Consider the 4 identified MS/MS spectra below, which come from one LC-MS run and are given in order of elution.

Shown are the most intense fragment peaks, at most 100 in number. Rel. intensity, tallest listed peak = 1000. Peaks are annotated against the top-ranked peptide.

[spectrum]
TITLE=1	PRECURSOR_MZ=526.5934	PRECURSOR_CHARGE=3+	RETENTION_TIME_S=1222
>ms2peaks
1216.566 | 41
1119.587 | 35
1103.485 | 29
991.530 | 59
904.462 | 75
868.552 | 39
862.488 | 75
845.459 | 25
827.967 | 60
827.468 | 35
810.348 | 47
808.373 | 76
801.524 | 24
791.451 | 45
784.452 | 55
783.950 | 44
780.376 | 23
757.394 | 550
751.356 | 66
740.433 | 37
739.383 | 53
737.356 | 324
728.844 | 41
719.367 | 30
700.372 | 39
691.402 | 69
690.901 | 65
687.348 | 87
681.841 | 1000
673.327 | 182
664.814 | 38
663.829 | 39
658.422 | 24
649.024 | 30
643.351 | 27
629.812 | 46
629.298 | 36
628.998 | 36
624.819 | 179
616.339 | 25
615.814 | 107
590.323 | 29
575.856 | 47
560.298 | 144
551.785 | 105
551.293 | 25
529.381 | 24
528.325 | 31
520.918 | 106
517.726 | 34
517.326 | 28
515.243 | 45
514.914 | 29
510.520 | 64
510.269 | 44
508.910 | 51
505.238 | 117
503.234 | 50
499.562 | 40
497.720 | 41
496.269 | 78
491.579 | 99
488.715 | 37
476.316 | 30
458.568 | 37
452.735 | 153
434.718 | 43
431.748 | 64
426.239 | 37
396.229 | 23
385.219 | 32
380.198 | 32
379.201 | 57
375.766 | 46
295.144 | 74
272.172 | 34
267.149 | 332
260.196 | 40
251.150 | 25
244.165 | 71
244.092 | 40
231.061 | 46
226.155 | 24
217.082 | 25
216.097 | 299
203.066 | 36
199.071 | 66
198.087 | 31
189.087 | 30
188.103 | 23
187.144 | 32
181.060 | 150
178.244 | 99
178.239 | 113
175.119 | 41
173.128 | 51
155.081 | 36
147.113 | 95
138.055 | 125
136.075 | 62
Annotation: 147.113 = y1 +K | 260.196 = y2 +L | 791.451 = y6 | 396.229 = y6(2+) | 862.488 = y7 +A | 431.748 = y7(2+) | 991.530 = y8 +E | 496.269 = y8(2+) | 1119.587 = y9 +Q | 560.298 = y9(2+) | 624.819 = y10(2+) +E | 681.841 = y11(2+) +N | 216.097 = b2 +SQ | 845.459 = y7-17 | 551.293 = y9-18(2+) | 551.785 = y9-17(2+) | 615.814 = y10-18(2+) | 673.327 = y11-17(2+) | 737.356 = y12-17(2+) | 198.087 = b2-18 | 199.071 = b2-17 | 188.103 = a2 | 520.918 = prec-17(3+) | 244.092 = int NE
Interpretation: SQNEQEAFRNNLK
Match confidence: near certain
Also possible: none
Matched intensity: 41% | Source protein: Homer protein homolog 1 (HOMER1, Q86YM7) | Protein positions: 315-327 | Organism: Homo sapiens | Residues whose order the peaks leave open: S1-Q2, F8-N11
Apparently also in the isolation window: FFGGDRGAPK (2+), giving 244.165 = y2 | 295.144 = b2 | 528.325 = y5 | 643.351 = y6 | 700.372 = y7 | 757.394 = y8 | 808.373 = b8 | 904.462 = y9

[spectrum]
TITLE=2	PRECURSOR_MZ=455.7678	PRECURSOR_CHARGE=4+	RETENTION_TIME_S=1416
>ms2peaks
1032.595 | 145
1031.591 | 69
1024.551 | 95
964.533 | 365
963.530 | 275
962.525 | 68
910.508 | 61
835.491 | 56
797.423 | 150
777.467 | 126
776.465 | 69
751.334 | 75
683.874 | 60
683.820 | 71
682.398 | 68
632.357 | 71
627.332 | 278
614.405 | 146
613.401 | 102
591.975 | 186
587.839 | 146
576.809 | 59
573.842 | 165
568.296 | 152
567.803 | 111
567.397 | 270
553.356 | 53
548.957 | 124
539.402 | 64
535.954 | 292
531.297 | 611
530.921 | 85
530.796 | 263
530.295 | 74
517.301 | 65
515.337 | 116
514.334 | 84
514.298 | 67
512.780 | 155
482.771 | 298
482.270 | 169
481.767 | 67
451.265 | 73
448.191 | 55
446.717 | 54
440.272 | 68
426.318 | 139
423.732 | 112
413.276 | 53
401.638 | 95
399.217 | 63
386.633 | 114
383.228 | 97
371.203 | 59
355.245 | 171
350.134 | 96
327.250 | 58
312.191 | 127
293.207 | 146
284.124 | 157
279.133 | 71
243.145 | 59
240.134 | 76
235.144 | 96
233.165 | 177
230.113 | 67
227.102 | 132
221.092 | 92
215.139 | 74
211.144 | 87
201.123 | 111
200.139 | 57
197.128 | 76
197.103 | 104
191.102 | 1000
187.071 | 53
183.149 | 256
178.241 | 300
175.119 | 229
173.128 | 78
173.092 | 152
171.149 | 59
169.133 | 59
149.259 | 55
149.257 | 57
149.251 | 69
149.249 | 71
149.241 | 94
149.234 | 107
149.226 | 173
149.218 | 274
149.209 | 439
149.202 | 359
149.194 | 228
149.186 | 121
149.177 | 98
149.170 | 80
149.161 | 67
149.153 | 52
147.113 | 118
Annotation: 147.113 = y1 +K | 440.272 = y3 +HR | 553.356 = y4 +L | 682.398 = y5 +E | 797.423 = y6 +D | 399.217 = y6(2+) | 910.508 = y7 +I | 1024.551 = y8 +N | 512.780 = y8(2+) | 576.809 = y9(2+) +Q | 627.332 = y10(2+) +T | 683.874 = y11(2+) +I | 355.245 = b3 +RVV | 567.397 = b5 +VI | 567.803 = y9-18(2+) | 568.296 = y9-17(2+) | 327.250 = a3 | 539.402 = a5 | 451.265 = prec-18(4+)
Interpretation: RVVVITQNIDELHRK
Match confidence: near certain
Also possible: none
Matched intensity: 16% | Source protein: NAD-dependent protein deacylase sirtuin-5, mitochondrial (SIRT5, Q9NXA8) | Protein positions: 134-148 | Organism: Homo sapiens | Residues whose order the peaks leave open: R1-V3, H13-R14

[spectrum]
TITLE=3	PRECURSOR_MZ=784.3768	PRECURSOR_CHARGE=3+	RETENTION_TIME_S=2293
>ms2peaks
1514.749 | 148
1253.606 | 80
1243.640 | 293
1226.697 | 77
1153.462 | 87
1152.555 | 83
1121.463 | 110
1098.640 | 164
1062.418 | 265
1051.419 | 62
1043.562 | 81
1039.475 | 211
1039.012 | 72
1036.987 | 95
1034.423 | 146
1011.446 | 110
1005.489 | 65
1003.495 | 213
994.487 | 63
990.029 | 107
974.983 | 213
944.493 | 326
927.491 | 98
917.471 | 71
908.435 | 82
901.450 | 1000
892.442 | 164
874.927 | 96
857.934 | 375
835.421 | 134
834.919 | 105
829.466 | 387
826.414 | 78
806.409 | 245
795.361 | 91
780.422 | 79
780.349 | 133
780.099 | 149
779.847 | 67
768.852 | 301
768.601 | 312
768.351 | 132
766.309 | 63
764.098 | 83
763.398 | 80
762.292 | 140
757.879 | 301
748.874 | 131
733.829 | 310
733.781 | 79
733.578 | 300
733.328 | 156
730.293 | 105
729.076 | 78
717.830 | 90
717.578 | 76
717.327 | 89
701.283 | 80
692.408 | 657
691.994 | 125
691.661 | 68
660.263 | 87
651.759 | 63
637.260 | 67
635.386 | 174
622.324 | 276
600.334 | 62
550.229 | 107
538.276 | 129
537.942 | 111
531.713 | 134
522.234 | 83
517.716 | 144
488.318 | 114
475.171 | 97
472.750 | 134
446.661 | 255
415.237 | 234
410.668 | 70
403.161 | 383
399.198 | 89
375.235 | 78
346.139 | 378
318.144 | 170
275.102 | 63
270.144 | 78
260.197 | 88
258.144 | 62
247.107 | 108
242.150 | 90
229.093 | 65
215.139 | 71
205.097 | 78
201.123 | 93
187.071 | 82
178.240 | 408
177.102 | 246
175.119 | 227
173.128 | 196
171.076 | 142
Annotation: 260.197 = y2 +IK | 780.422 = y6 | 927.491 = y7 +F | 1514.749 = y12 | 757.879 = y12(2+) | 857.934 = y14(2+) +TV | 901.450 = y15(2+) +S | 974.983 = y16(2+) +F | 1003.495 = y17(2+) +G | 1039.012 = y18(2+) +A | 275.102 = b2 +[-17.0265]-QY | 346.139 = b3 +A | 403.161 = b4 +G | 550.229 = b5 +F | 637.260 = b6 +S | 600.334 = y5-17 | 763.398 = y6-17 | 748.874 = y12-18(2+) | 892.442 = y15-18(2+) | 994.487 = y17-18(2+) | 247.107 = a2 | 318.144 = a3 | 522.234 = a5
Interpretation: [-17.0265]-QYAGFSTVEESNKFYKDNIK
Match confidence: very likely
Also possible: none
Matched intensity: 28% | Source protein: Methylmalonyl-CoA mutase, mitochondrial (MMUT, P22033) | Protein positions: 109-128 | Organism: Homo sapiens | Residues whose order the peaks leave open: Q1-Y2, T7-V8, E9-K13, Y15-N18, I19-K20

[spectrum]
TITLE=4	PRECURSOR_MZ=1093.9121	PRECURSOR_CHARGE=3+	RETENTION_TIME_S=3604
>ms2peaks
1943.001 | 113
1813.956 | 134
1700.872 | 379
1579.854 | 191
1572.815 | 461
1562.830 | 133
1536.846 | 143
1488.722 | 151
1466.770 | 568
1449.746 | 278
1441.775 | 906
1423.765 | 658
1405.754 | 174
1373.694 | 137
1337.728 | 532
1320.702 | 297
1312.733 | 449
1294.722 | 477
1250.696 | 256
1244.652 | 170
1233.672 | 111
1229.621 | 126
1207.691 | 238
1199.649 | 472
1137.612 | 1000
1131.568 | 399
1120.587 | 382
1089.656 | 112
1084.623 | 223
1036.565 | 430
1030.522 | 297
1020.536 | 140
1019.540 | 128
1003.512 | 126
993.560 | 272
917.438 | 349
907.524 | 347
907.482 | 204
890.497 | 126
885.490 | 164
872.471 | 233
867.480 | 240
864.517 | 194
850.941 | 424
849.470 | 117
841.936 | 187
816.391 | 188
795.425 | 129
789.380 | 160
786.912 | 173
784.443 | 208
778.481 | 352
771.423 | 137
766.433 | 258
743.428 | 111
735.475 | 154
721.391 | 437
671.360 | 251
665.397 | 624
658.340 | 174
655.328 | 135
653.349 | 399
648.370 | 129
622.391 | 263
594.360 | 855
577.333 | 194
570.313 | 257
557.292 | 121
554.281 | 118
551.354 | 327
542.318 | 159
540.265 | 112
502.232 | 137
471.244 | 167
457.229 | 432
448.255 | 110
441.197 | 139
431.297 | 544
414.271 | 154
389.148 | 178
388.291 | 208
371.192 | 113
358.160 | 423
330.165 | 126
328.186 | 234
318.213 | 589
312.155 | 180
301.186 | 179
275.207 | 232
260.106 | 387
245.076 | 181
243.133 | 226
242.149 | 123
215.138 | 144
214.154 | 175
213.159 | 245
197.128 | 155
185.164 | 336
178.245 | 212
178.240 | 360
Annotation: 275.207 = y2 +KK | 388.291 = y3 +L | 551.354 = y4 +Y | 622.391 = y5 +A | 735.475 = y6 +L | 864.517 = y7 +E | 993.560 = y8 +E | 213.159 = b2 +VL | 328.186 = b3 +D | 457.229 = b4 +E | 570.313 = b5 +L | 671.360 = b6 +T | 784.443 = b7 +L | 885.490 = b8 +T | 1030.522 = b18(2+) | 653.349 = b6-18 | 766.433 = b7-18 | 867.480 = b8-18 | 185.164 = a2 | 542.318 = a5
Interpretation: VLDELTLTKTDLEMQIESLNEELAYLKK
Match confidence: near certain
Also possible: none
Matched intensity: 19% | Residues whose order the peaks leave open: V1-L2, K9-S18, L19-N20

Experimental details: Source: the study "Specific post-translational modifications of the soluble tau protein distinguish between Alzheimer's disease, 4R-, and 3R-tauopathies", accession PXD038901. Organism of origin: Homo sapiens. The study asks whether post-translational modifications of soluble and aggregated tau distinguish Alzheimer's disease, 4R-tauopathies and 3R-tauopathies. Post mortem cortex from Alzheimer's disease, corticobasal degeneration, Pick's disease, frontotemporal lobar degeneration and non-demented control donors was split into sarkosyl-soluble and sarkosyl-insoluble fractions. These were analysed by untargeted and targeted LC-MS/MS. The peptides result from digestion with trypsin. The fragmentation method was HCD, and the measurements were made on Orbitrap Fusion Lumos.